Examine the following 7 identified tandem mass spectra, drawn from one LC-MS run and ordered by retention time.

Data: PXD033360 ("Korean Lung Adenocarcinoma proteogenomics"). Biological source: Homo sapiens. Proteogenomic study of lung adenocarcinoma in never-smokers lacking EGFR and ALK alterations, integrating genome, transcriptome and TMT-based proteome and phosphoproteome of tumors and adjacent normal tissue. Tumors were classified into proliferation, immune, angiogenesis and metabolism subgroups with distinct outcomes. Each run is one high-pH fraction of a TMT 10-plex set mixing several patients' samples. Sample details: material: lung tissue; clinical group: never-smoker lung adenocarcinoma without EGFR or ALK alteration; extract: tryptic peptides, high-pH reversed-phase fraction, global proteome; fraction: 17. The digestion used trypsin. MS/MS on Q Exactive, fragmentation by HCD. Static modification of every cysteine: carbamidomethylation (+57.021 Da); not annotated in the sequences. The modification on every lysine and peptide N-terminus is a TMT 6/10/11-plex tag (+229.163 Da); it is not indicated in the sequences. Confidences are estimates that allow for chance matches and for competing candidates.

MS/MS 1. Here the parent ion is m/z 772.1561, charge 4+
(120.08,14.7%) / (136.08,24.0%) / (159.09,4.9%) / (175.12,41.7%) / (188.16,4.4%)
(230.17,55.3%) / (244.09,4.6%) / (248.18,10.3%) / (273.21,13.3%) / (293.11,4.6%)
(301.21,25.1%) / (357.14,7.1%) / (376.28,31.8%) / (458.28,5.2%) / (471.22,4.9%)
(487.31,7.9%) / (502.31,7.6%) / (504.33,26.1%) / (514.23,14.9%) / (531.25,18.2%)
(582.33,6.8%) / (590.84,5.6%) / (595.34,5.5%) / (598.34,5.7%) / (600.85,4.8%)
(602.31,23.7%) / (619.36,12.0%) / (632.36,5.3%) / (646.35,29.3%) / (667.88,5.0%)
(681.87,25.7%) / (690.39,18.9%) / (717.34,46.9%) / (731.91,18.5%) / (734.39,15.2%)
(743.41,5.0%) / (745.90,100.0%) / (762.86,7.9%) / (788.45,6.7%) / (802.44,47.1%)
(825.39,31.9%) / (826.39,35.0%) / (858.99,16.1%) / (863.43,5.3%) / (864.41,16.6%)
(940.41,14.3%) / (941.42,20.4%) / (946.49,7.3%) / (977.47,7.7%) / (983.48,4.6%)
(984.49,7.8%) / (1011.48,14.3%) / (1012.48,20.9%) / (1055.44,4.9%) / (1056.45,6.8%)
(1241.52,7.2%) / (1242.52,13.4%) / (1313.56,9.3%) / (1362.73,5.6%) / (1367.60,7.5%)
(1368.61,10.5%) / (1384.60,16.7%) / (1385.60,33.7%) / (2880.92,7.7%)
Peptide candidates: {"DRYLLLCQAQLLVYENEDDQK selected as M+1": "98%"}
Fragment annotation:
m/z 136.08: imm Y
m/z 230.17: whole tag
m/z 376.28: y1
m/z 487.31: y2-NH3
m/z 502.31: b6++
m/z 504.33: y2
m/z 582.33: b7++
m/z 619.36: y3
m/z 646.35: b8++
m/z 681.87: b9++
m/z 734.39: y4
m/z 745.90: b10++
m/z 802.44: b11++
m/z 858.99: b12++
m/z 863.43: y5
m/z 977.47: y6
m/z 1362.73: b9

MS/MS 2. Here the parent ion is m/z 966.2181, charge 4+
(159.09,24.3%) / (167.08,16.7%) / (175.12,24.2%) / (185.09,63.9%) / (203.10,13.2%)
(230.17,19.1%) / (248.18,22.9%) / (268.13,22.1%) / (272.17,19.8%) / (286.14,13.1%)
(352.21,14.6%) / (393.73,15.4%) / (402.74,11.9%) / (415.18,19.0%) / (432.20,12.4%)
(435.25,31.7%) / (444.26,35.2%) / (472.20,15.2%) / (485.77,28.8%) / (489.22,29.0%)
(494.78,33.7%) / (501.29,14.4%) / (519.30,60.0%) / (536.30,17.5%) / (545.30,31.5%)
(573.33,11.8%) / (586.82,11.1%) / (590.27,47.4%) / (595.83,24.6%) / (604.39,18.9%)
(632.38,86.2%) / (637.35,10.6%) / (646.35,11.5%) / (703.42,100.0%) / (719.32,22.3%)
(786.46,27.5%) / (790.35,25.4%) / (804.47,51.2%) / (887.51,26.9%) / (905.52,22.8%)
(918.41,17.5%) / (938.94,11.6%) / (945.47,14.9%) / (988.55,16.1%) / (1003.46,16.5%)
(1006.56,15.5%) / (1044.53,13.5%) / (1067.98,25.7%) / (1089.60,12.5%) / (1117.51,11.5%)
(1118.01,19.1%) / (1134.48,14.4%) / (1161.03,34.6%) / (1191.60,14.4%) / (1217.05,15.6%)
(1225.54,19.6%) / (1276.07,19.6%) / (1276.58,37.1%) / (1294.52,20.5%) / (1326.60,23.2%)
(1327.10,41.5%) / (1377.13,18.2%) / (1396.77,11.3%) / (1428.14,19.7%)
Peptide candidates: {"TTSIATTTTTTTESVEEVVREVCSEQAETGPCR selected as M+2": "99%"}
Fragment annotation:
m/z 175.12: y1
m/z 185.09: int. TT-H2O
m/z 203.10: int. TT
m/z 230.17: whole tag
m/z 415.18: y3-NH3
m/z 432.20: y3
m/z 472.20: y4-NH3
m/z 489.22: y4
m/z 501.29: b3-H2O
m/z 519.30: b3
m/z 590.27: y5
m/z 604.39: a4
m/z 632.38: b4
m/z 703.42: b5
m/z 719.32: y6
m/z 786.46: b6-H2O
m/z 790.35: y7
m/z 804.47: b6
m/z 887.51: b7-H2O
m/z 905.52: b7
m/z 918.41: y8
m/z 938.94: y16++
m/z 988.55: b8-H2O
m/z 1003.46: y17++
m/z 1006.56: b8
m/z 1067.98: y18++
m/z 1089.60: b9-H2O
m/z 1117.51: y19++
m/z 1118.01: y19++ isotope
m/z 1134.48: y10
m/z 1161.03: y20++
m/z 1225.54: y21++
m/z 1276.07: y22++
m/z 1276.58: y22++ isotope
m/z 1294.52: y11
m/z 1326.60: y23++
m/z 1327.10: y23++ isotope
m/z 1377.13: y24++

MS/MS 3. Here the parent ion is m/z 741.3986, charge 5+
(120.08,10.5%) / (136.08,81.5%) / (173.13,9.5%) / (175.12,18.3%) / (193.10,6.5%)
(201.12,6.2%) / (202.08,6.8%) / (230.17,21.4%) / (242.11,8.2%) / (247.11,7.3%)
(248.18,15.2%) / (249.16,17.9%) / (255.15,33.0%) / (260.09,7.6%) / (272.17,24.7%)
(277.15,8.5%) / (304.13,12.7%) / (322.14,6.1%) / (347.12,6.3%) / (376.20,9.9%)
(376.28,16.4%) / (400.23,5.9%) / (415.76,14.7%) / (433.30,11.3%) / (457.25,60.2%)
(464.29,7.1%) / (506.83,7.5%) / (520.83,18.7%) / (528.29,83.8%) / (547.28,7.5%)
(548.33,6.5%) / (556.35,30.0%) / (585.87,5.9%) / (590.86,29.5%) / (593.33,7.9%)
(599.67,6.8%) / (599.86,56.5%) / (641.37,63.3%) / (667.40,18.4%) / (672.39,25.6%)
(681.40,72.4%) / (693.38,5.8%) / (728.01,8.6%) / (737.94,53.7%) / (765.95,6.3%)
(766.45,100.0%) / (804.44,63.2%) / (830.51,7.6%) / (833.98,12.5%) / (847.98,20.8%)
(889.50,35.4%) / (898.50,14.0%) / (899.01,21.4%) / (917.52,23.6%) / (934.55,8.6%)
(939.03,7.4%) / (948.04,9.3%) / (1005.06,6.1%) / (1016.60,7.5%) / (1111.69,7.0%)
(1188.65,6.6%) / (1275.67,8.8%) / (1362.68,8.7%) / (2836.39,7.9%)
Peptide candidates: {"KNEPLASYLGYTVNSATASSGDVLYIAGQPR selected as M+2": "99%"}
Fragment annotation:
m/z 136.08: imm Y
m/z 173.13: int. TV-CO
m/z 175.12: y1
m/z 201.12: int. TV
m/z 202.08: int. NS
m/z 230.17: whole tag
m/z 249.16: int. YL-CO
m/z 255.15: y2-NH3
m/z 260.09: int. SGD
m/z 272.17: y2
m/z 277.15: int. YL
m/z 304.13: int. ASY-H2O
m/z 322.14: int. ASY
m/z 347.12: int. SSGD
m/z 400.23: y3
m/z 415.76: b3++
m/z 457.25: y4
m/z 464.29: b4++
m/z 520.83: b5++
m/z 528.29: y5
m/z 556.35: b6++
m/z 590.86: b7-H2O++
m/z 599.86: b7++
m/z 641.37: y6
m/z 672.39: b8-H2O++
m/z 681.40: b8++
m/z 737.94: b9++
m/z 766.45: b10++
m/z 804.44: y7
m/z 830.51: b3
m/z 847.98: b11++
m/z 889.50: b12-H2O++
m/z 898.50: b12++
m/z 899.01: b12++ isotope
m/z 917.52: y8
m/z 939.03: b13-H2O++
m/z 948.04: b13++
m/z 1005.06: b14++
m/z 1016.60: y9
m/z 1111.69: b6
m/z 1188.65: y11
m/z 1275.67: y12

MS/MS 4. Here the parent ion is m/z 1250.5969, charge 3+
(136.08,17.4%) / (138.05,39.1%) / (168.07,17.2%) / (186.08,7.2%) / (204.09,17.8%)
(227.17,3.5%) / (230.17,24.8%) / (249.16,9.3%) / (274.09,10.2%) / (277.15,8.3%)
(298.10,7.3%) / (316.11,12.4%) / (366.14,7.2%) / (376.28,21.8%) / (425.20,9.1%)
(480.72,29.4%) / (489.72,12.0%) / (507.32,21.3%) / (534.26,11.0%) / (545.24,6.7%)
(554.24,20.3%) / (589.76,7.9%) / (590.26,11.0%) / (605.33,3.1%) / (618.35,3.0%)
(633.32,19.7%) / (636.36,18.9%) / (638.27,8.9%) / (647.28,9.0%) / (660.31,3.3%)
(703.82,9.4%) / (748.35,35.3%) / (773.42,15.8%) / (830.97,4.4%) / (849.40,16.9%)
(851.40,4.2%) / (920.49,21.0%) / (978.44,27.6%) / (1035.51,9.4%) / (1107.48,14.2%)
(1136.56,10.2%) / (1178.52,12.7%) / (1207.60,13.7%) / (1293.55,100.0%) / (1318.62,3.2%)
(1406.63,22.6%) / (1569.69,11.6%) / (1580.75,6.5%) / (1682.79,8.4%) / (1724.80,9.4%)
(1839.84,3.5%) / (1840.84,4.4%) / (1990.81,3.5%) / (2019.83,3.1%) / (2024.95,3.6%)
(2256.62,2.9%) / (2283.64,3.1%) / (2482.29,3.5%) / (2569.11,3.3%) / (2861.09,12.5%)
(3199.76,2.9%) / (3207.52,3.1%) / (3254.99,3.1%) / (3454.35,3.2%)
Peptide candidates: {"SGCVDTEEADIYLLIDGSGSTQATDFHEMK selected as M+2": "99%"}
Fragment annotation:
m/z 136.08: imm Y
m/z 227.17: int. LL
m/z 230.17: whole tag
m/z 249.16: int. IY-CO
m/z 277.15: int. IY
m/z 298.10: int. EAD-H2O
m/z 316.11: int. EAD
m/z 376.28: y1
m/z 507.32: y2
m/z 534.26: b3
m/z 605.33: a4
m/z 618.35: y3-H2O
m/z 633.32: b4
m/z 636.36: y3
m/z 748.35: b5
m/z 773.42: y4
m/z 849.40: b6
m/z 920.49: y5
m/z 978.44: b7
m/z 1035.51: y6
m/z 1107.48: b8
m/z 1136.56: y7
m/z 1178.52: b9
m/z 1207.60: y8
m/z 1293.55: b10
m/z 1318.62: y9-NH3
m/z 1406.63: b11
m/z 1569.69: b12
m/z 1580.75: y12
m/z 1682.79: b13
m/z 1724.80: y14
m/z 1839.84: y15
m/z 1840.84: y15 isotope

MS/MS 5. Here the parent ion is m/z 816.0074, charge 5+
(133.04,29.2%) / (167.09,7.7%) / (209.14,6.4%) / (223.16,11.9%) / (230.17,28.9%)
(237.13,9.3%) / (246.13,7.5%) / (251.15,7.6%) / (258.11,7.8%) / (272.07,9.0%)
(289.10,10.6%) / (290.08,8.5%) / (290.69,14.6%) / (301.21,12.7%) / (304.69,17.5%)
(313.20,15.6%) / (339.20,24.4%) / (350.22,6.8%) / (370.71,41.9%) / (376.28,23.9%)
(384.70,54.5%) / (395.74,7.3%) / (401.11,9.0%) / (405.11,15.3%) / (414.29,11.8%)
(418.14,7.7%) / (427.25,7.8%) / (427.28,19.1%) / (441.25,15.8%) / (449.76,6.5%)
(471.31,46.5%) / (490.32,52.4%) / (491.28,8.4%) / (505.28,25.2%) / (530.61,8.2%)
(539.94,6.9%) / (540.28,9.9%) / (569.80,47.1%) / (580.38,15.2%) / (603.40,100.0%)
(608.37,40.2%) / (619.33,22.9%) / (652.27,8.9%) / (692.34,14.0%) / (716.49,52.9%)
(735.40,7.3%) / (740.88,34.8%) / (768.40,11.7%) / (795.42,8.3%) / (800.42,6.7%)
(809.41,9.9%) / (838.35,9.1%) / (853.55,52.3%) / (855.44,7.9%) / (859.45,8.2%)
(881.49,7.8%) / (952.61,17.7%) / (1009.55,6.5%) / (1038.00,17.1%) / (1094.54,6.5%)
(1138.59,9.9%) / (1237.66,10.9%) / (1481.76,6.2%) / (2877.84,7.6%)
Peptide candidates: {"ALGHCLQEVWGHVGADDLCQECEDIVHILNK selected as M+2": "98%"}
Fragment annotation:
m/z 133.04: imm C(cam)
m/z 209.14: int. HV-CO
m/z 223.16: int. HI-CO
m/z 230.17: whole tag
m/z 237.13: int. HV
m/z 251.15: int. HI
m/z 258.11: int. QE
m/z 272.07: int. EC-H2O
m/z 289.10: int. CQ
m/z 290.08: int. EC
m/z 301.21: b1
m/z 304.69: b4++
m/z 350.22: int. IVH
m/z 376.28: y1
m/z 384.70: b5++
m/z 405.11: int. CED
m/z 414.29: b2
m/z 418.14: int. CQE
m/z 427.28: y5++
m/z 441.25: b6++
m/z 471.31: b3
m/z 490.32: y2
m/z 505.28: b7++
m/z 539.94: b12+++
m/z 540.28: b12+++ isotope
m/z 569.80: b8++
m/z 580.38: a4
m/z 603.40: y3
m/z 608.37: b4
m/z 619.33: b9++
m/z 692.34: b17+++
m/z 716.49: y4
m/z 735.40: y10++
m/z 740.88: b11++
m/z 768.40: b5
m/z 809.41: b12++
m/z 853.55: y5
m/z 855.44: y12-NH3++
m/z 881.49: b6
m/z 952.61: y6
m/z 1009.55: b7
m/z 1038.00: b17++
m/z 1094.54: b18++
m/z 1138.59: b8
m/z 1237.66: b9

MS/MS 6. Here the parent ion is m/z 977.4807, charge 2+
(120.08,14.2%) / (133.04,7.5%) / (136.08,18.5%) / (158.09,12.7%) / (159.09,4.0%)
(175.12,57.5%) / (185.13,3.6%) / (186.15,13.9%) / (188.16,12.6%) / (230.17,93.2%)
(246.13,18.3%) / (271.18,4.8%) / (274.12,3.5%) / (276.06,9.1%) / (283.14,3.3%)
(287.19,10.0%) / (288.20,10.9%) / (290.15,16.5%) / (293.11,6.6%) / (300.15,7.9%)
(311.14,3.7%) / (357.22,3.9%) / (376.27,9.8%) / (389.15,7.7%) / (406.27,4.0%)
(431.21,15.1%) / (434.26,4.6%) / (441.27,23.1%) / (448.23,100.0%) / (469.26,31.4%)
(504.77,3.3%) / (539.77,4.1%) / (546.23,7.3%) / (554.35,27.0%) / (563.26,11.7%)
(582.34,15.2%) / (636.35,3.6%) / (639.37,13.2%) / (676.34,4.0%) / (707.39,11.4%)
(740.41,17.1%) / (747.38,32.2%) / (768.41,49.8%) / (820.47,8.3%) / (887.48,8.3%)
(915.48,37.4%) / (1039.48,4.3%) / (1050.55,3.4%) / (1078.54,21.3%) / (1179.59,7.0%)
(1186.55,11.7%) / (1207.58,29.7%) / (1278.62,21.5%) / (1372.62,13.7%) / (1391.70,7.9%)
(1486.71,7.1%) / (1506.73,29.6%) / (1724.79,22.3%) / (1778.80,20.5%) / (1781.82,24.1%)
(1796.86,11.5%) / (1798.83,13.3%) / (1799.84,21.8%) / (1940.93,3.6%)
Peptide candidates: {"E(-h2o)QLGEFYEALDCLR": "90%"}
Fragment annotation:
m/z 120.08: imm F
m/z 133.04: imm C(cam)
m/z 136.08: imm Y
m/z 158.09: y1-NH3
m/z 175.12: y1
m/z 185.13: int. AL
m/z 230.17: whole tag
m/z 246.13: int. CL-CO
m/z 271.18: y2-NH3
m/z 274.12: int. CL
m/z 276.06: int. DC
m/z 283.14: int. FY-CO
m/z 288.20: y2
m/z 293.11: int. YE
m/z 300.15: int. LGE
m/z 311.14: int. FY
m/z 389.15: int. LDC
m/z 431.21: y3-NH3
m/z 441.27: a2
m/z 448.23: y3
m/z 469.26: b2
m/z 546.23: y4-NH3
m/z 554.35: a3
m/z 563.26: y4
m/z 582.34: b3
m/z 639.37: b4
m/z 676.34: y5
m/z 740.41: a5
m/z 747.38: y6
m/z 768.41: b5
m/z 887.48: a6
m/z 915.48: b6
m/z 1039.48: y8
m/z 1050.55: a7
m/z 1078.54: b7
m/z 1179.59: a8
m/z 1186.55: y9
m/z 1207.58: b8
m/z 1278.62: b9
m/z 1372.62: y11
m/z 1391.70: b10
m/z 1506.73: b11

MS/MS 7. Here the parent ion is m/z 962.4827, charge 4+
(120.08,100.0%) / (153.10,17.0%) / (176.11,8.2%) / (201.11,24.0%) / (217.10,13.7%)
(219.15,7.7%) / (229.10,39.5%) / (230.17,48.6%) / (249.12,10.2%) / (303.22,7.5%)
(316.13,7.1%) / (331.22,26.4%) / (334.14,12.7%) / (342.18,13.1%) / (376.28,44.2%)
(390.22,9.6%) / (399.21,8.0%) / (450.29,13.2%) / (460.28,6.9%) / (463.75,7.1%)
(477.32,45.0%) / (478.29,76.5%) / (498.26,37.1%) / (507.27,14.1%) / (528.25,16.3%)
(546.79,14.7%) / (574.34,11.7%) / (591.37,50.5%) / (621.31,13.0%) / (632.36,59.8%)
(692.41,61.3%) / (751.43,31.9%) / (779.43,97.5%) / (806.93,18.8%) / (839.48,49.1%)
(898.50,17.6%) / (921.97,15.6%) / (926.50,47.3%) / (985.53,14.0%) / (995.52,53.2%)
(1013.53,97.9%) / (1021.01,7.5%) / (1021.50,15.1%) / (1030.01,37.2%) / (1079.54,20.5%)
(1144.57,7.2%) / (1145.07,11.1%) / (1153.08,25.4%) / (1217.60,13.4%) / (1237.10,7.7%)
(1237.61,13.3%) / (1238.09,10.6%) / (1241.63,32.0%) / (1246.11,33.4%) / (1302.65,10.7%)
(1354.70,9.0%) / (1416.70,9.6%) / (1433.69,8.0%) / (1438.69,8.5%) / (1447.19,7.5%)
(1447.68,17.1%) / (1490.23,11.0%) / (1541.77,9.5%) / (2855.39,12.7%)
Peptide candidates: {"TFPGFFSPMLGEFVSETESRGSESGIFTNTK selected as M+2": "99%"}
Fragment annotation:
m/z 120.08: imm F
m/z 201.11: int. PM-CO
m/z 229.10: int. PM
m/z 230.17: whole tag
m/z 249.12: int. FT
m/z 303.22: a1
m/z 316.13: int. SPM
m/z 331.22: b1
m/z 334.14: int. GEF
m/z 342.18: int. PML
m/z 376.28: y1
m/z 399.21: int. PMLG
m/z 450.29: a2
m/z 460.28: b2-H2O
m/z 477.32: y2
m/z 478.29: b2
m/z 528.25: int. PMLGE
m/z 574.34: y3-NH3
m/z 591.37: y3
m/z 632.36: b4
m/z 692.41: y4
m/z 751.43: a5
m/z 779.43: b5
m/z 806.93: y13++
m/z 839.48: y5
m/z 898.50: a6
m/z 921.97: y15++
m/z 926.50: b6
m/z 985.53: a7
m/z 995.52: b7-H2O
m/z 1013.53: b7
m/z 1021.01: y17-H2O++
m/z 1021.50: y17-NH3++
m/z 1030.01: y17++
m/z 1079.54: y18++
m/z 1144.57: y19-NH3++
m/z 1145.07: y19-NH3++ isotope
m/z 1153.08: y19++
m/z 1217.60: y20++
m/z 1237.10: y21-H2O++
m/z 1237.61: y21-NH3++
m/z 1241.63: b9
m/z 1246.11: y21++
m/z 1302.65: y22++
m/z 1354.70: b10
m/z 1416.70: y24++
m/z 1447.19: b25++
m/z 1447.68: b25++ isotope